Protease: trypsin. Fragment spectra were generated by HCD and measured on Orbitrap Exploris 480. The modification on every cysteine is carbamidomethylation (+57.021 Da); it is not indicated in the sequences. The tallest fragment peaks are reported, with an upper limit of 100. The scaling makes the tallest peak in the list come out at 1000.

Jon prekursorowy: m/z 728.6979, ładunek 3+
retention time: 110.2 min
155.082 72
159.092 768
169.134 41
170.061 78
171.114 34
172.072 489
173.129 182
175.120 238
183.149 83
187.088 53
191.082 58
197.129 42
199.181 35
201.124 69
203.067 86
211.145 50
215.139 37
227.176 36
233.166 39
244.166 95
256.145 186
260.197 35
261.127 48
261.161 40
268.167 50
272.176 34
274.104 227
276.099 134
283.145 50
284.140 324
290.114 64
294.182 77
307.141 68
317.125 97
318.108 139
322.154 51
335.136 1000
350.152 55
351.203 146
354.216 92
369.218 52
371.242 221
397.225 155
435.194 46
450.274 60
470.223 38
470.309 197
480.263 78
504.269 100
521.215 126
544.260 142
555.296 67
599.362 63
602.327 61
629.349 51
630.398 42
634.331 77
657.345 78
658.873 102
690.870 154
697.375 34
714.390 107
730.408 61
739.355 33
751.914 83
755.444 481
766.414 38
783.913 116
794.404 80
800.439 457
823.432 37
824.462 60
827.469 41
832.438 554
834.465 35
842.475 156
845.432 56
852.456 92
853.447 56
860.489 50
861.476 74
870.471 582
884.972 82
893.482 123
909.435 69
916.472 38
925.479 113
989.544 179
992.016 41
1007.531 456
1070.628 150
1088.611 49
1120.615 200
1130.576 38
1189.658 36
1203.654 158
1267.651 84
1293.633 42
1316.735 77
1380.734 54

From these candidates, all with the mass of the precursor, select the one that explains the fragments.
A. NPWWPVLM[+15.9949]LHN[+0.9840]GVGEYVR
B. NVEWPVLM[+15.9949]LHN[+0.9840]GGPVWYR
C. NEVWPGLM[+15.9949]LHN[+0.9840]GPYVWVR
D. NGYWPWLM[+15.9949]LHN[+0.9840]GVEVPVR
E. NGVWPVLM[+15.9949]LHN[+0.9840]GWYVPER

D = NGYWPWLM[+15.9949]LHN[+0.9840]GVEVPVR. How many b and y ions match? 2 for A, 1 for B, 1 for C, 18 for D and 3 for E.

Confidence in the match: secure
Peak labels: 175.120 is y1, 371.242 is y3, 470.309 is y4, 755.444 is y7, 870.471 is y8, 1007.531 is y9, 504.269 is y9 2+, 1120.615 is y10, 1267.651 is y11, 634.331 is y11 2+, 1380.734 is y12, 690.870 is y12 2+, 783.913 is y13 2+, 832.438 is y14 2+, 925.479 is y15 2+, 172.072 is b2, 335.136 is b3, 521.215 is b4, 354.216 is y3-NH3, 369.218 is y7-H2O 2+, 852.456 is y8-H2O, 853.447 is y8-NH3, 1203.654 is y11-CH4SO, 602.327 is y11-CH4SO 2+, 1316.735 is y12-CH4SO, 658.873 is y12-CH4SO 2+, 751.914 is y13-CH4SO 2+, 800.439 is y14-CH4SO 2+, 823.432 is y14-H2O 2+, 893.482 is y15-CH4SO 2+, 916.472 is y15-H2O 2+, 317.125 is b3-H2O, 318.108 is b3-NH3, 307.141 is a3, 169.134 is int VP-CO, 197.129 is int VP, 256.145 is int WP-CO, 261.127 is int LM[+15.9949], 284.140 is int WP, 322.154 is int YW-CO, 350.152 is int YW, 397.225 is int PWL, 470.223 is int WPW, 544.260 is int PWLM[+15.9949], 657.345 is int PWLM[+15.9949]L, 794.404 is int PWLM[+15.9949]LH, 159.092 is Imm-W